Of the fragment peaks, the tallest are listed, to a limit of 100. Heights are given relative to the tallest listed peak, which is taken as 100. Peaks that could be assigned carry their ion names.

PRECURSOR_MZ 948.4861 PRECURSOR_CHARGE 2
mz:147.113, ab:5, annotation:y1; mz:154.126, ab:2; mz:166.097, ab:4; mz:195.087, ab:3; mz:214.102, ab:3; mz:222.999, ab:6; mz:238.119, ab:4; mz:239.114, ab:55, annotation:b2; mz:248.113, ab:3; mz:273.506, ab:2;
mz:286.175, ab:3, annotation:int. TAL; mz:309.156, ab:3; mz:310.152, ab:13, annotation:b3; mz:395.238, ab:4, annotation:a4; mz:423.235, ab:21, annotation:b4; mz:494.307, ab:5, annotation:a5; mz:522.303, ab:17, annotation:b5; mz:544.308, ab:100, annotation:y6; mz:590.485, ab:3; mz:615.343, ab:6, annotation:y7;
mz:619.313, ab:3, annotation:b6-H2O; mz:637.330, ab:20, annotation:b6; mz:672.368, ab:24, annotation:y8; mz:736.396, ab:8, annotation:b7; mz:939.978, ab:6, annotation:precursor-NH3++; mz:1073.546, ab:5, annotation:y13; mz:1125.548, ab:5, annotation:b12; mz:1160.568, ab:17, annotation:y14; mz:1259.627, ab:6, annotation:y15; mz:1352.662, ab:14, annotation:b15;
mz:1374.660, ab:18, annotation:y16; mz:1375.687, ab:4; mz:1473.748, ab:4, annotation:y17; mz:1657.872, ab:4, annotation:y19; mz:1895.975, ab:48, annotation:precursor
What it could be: {"HTALVDVSGGGMVGAPGTAAK": "99%"}
PTMs: none
Molecular formula: C80H134N24O27S
Calculated monoisotopic mass: 1894.9571 Da
Matched intensity: 91%
Bonds covered: 12 of 20
Order not shown by the fragments: H1-T2, G9-M12, P16-A20

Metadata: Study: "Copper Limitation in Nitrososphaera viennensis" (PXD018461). Sample organism: Nitrososphaera viennensis EN76. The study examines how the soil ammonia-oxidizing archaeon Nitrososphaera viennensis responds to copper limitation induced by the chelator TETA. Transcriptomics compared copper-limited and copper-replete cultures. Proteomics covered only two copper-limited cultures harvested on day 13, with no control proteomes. The sample: strain: EN76; material: cells; treatment: copper limitation (TETA chelator); time: 13 days; extract: TRIzol protein extract. The proteins were cleaved with trypsin. The data come from Q Exactive Plus. Note that fragments of known charge are reported as if singly charged.